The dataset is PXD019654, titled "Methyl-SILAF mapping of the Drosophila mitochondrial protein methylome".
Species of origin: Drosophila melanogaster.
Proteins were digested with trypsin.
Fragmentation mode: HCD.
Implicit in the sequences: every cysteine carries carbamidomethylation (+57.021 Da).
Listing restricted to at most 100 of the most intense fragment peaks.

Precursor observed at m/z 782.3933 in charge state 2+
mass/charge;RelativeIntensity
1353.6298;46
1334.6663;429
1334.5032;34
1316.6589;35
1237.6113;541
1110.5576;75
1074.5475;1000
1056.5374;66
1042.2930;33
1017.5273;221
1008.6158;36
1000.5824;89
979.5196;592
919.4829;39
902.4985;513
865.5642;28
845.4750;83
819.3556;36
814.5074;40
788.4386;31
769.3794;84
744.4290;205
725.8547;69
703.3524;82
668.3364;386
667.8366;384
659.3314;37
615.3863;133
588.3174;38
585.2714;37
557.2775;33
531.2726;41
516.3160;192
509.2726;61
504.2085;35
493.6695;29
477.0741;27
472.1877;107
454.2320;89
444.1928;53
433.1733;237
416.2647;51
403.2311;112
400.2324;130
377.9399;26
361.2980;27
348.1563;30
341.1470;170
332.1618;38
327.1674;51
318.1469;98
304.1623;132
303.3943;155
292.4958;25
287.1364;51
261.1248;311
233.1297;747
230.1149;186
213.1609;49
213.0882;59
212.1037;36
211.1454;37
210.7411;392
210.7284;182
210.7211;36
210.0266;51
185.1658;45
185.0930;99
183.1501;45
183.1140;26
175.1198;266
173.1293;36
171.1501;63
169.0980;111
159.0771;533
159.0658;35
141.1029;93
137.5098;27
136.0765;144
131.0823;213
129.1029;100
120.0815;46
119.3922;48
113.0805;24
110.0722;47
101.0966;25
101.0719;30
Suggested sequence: IPDQMPLTHMPQR 99%
Modified residues: none | Elemental formula: C67H110N20O19S2 | Error: +1.5 ppm | Share of listed intensity explained: 17% | Bonds covered: 9 of 12 | Observed mass: 1562.772 Da | Order not fixed by the main ion series: D3-Q4, P6-L7, P11-Q12
Labelled peaks: y1 (175.1198), y3 (400.2324), y4 (531.2726), y5 (668.3364), y6 (769.3794), y8 (979.5196), y9 (1110.5576), y12²⁺ (725.8547), b2 (211.1454), b4 (454.2320), b5 (585.2714), a2 (183.1501), a5 (557.2775), immonium Q (101.0719), immonium H (110.0722)